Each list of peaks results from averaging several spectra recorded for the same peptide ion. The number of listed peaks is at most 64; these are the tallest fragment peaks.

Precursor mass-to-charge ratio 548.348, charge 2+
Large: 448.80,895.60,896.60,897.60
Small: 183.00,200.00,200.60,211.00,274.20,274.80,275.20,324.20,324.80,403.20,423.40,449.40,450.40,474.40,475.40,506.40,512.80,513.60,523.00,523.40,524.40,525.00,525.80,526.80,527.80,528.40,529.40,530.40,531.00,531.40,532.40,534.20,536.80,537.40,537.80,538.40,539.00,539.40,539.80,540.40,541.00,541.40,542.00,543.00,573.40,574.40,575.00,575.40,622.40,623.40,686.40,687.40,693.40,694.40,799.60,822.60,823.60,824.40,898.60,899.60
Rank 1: AKPLLVAEVR (almost certain, 99%)
Explained intensity: 55% | Backbone bonds with an ion: 7 of 9
Marked peaks: 200.00 = b(2), 274.20 = y(2), 403.20 = y(3), 448.80 = y(8)++, 474.40 = y(4), 475.40 = y(4) isotope, 506.40 = b(5)-NH3, 523.40 = b(5), 573.40 = y(5), 574.40 = y(5) isotope, 622.40 = b(6), 686.40 = y(6), 687.40 = y(6) isotope, 693.40 = b(7), 799.60 = y(7), 822.60 = b(8), 823.60 = b(8) isotope, 896.60 = y(8), 897.60 = y(8) isotope

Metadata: The biological source of the sample is Danio rerio. Method used for fragmentation: CID. Fragment masses are of low resolution, good to about 0.5 m/z.